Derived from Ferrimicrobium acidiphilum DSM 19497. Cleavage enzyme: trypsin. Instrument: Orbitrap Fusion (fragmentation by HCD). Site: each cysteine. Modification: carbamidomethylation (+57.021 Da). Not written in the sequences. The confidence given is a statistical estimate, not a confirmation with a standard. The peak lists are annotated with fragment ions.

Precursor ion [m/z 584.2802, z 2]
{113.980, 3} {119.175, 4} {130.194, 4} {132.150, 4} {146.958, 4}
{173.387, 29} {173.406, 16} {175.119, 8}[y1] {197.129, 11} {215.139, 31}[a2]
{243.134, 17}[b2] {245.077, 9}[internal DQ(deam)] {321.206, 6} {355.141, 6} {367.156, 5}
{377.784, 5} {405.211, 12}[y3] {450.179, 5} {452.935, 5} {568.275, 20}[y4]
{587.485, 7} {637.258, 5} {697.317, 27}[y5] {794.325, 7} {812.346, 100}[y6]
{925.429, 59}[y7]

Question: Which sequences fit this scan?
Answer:
1. ELIDQ(deam)YTER - 99%

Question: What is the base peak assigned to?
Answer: m/z 812.346: y6, the last 6 residues (DQYTER), charge 1+.

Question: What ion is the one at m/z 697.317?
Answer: m/z 697.317 is identified as y5, representing the last 5 residues (QYTER), charge 1+.